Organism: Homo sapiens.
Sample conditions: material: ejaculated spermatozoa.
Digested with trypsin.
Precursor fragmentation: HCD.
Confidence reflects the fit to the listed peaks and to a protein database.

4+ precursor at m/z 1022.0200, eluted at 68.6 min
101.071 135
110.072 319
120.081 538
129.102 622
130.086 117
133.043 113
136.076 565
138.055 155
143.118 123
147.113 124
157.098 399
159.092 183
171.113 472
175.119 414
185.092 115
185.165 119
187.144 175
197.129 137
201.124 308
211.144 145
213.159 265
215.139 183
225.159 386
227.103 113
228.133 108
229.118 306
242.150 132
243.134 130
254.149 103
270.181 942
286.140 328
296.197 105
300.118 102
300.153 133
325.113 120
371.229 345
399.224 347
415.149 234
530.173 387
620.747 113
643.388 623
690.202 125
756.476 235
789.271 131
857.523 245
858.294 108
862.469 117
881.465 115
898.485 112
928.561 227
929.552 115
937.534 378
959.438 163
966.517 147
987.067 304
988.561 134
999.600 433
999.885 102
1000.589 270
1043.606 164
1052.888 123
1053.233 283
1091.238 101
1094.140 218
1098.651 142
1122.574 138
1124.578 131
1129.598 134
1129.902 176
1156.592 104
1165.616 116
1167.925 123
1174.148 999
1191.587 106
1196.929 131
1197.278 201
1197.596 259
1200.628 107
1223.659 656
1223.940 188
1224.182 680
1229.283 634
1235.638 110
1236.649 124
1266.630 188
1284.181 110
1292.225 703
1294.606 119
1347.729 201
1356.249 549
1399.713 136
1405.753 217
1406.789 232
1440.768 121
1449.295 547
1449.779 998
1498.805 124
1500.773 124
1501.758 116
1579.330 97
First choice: LGVEPSDDDC[Carbamidomethyl]VSVQHVC[Carbamidomethyl]TIVSFRSANLVAATLGAILNR at M+1
Estimated probability: 0.90
Mods: carbamidomethylation on C10 and carbamidomethylation on C17
Bonds covered: 25 of 37
From protein: Hexokinase-1 (HK1, P19367)
Residues: 359-396
Taxon: Homo sapiens
Neutral mass: 4084.051 Da (M+1 peak)
Order taken from the database: L1-G2, H15-V16, S21-L27, G33-N37
Peak labels:
Imm-Q 101.071
Imm-H 110.072
Imm-F 120.081
int GV-CO 129.102
Imm-C(cam) 133.043
a(2) 143.118
int GV 157.098
b(2) 171.113
y(1) 175.119
int PS 185.092
int IV-CO 185.165
int TI-CO 187.144
int TI-H2O 197.129
int VE-CO 201.124
int IV 213.159
int TI 215.139
int EP 227.103
int VQ 228.133
int VE 229.118
int VAA 242.150
b(3) 270.181
int GVE 286.140
int PSD 300.118
a(4) 371.229
b(4) 399.224
int PSDD 415.149
int PSDDD 530.173
y(6) 643.388
int PSDDDC[Carbamidomethyl] 690.202
y(7) 756.476
y(8) 857.523
y(9) 928.561
y(18)(2+) 937.534
y(27)(3+) 966.517
y(19)(2+) 987.067
y(10) 999.600
y(20)(2+) 1043.606
y(29)(3+) 1052.888
y(30)(3+) 1091.238
y(21)(2+) 1094.140
y(11) 1098.651
y(31)(3+) 1129.598
y(22)-NH3(2+) 1165.616
y(32)(3+) 1167.925
y(22)(2+) 1174.148
y(33)(3+) 1196.929
y(34)(3+) 1229.283
y(24)(2+) 1292.225
y(25)-NH3(2+) 1347.729
y(25)(2+) 1356.249
y(26)(2+) 1405.753
y(27)-NH3(2+) 1440.768
y(27)(2+) 1449.295
y(28)(2+) 1498.805